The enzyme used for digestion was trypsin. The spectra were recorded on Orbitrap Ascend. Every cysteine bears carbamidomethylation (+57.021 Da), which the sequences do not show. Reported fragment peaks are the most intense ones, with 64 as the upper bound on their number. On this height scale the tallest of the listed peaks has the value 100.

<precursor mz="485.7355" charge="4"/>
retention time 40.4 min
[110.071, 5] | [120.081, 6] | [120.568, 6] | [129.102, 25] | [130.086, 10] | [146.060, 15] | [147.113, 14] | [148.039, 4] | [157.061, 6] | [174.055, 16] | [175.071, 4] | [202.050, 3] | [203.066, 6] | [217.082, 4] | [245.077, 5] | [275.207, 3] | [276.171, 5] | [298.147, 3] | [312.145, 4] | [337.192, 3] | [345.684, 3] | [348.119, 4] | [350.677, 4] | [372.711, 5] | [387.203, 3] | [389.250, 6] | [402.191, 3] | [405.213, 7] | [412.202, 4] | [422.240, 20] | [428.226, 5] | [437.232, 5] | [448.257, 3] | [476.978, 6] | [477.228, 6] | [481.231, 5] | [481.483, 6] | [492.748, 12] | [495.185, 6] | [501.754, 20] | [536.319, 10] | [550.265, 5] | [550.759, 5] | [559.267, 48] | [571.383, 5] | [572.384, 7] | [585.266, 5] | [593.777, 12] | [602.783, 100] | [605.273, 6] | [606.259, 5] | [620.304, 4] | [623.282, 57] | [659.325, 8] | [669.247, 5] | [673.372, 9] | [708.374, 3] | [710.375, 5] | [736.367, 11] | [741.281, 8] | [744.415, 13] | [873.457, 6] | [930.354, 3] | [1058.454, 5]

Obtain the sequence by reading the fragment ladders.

Neutral mass 1938.913 Da (precursor m/z 485.7355, 4+).

Starting from water plus a proton (19.018), the y series reads from the C-terminus:
y1 147.113: +128.095 = K
y2 275.207: +128.094 = K
y3 389.250: +114.043 = N
y4 536.319: +147.069 = F
y5 673.372: +137.053 = H
y6 744.415: +71.043 = A
y7 873.457: +129.042 = E
From: last y ion; to: whole peptide (MH+); difference: 1066.46 = an unresolved gap

b series, read from the N-terminus, starting from a proton (1.007):
b2 276.171: +275.164 = possibly F + K (order not shown)
b3 405.213: +129.042 = E
b? 623.282: +218.069 = possibly A + M(+15.99), or M + S (order not shown)
b? 736.367: +113.085 = L/I

b 736.367 plus y 873.457 differs from the neutral mass plus two protons by 331.10 = an unresolved gap

From these steps alone: (275.164 Da)E(218.069 Da)L(331.10 Da)EAHFNKK. L = Leu or Ile.

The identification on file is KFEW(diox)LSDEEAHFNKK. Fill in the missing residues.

KF weighs 275.163, for the gap of 275.164.
W(diox) weighs 218.069, for the gap of 218.069.
SDE weighs 331.102, for the gap of 331.10.
Calculated mass 1938.911 Da; observed 1938.913 Da.

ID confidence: 90%
Assignments: 110.071 -> immonium H; 120.081 -> immonium F; 129.102 -> y1-H2O; 130.086 -> y1-NH3; 147.113 -> y1; 175.071 -> int(SD-CO); 203.066 -> int(SD); 217.082 -> int(DE-CO); 245.077 -> int(DE); 275.207 -> y2; 276.171 -> b2; 312.145 -> b4^2; 337.192 -> y5^2; 348.119 -> int(EW(diox)); 372.711 -> y6^2; 387.203 -> b3-H2O; 389.250 -> y3; 402.191 -> y10^3; 405.213 -> b3; 412.202 -> b6^2; 428.226 -> y7-H2O^2; 437.232 -> y7^2; 481.231 -> parent-H2O^4; 481.483 -> parent-NH3^4; 492.748 -> y8-H2O^2; 495.185 -> int(FEW(diox)); 501.754 -> y8^2; 536.319 -> y4; 550.265 -> y9-H2O^2; 550.759 -> y9-NH3^2; 559.267 -> y9^2; 593.777 -> y10-H2O^2; 602.783 -> y10^2; 605.273 -> b4-H2O; 606.259 -> b4-NH3; 623.282 -> b4; 659.325 -> y11^2; 673.372 -> y5; 708.374 -> a5; 736.367 -> b5; 744.415 -> y6; 873.457 -> y7